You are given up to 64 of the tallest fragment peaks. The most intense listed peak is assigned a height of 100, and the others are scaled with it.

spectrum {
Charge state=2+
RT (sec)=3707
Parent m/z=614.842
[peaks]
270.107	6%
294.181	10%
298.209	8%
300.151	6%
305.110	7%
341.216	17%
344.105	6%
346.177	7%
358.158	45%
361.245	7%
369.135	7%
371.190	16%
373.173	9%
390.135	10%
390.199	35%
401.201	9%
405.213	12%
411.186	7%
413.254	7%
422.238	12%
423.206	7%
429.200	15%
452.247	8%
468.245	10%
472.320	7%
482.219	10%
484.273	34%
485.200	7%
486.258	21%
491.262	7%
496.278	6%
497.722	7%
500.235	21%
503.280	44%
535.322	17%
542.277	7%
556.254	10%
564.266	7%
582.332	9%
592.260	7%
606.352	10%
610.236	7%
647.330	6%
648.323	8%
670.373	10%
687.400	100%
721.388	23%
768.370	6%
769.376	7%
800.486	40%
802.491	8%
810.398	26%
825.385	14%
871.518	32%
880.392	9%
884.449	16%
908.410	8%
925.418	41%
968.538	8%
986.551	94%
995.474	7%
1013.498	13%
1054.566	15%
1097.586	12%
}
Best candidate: LEDAIAILNEK
Confidence: high, 99%
Molecular formula: C54H93N13O19 | Theoretical neutral mass: 1227.6711 Da | Intensity explained: 52% | Backbone bonds with an ion: 6 of 10 | Precursor neutral mass: 1227.669 Da | Order taken from the database: L1-E2, A6-I7, N9-K11
Assigned peaks: int(IAI) = 298.209 | int(ILN) = 341.216 | b3 = 358.158 | int(DAIA) = 371.190 | y3-NH3 = 373.173 | y3 = 390.199 | a4 = 401.201 | b4-H2O = 411.186 | b4 = 429.200 | y4-NH3 = 486.258 | y4 = 503.280 | b5 = 542.277 | y6-NH3 = 670.373 | y6 = 687.400 | y7 = 800.486 | y8 = 871.518 | y9-H2O = 968.538 | y9 = 986.551 | y10-H2O = 1097.586

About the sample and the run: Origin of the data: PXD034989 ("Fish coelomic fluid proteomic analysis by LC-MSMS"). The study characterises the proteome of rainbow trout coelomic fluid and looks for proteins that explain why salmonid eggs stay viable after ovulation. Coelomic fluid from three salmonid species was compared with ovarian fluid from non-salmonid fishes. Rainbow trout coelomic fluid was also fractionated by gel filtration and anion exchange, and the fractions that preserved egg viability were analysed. Proteins were subjected to digestion with trypsin. The instrument was timsTOF Pro.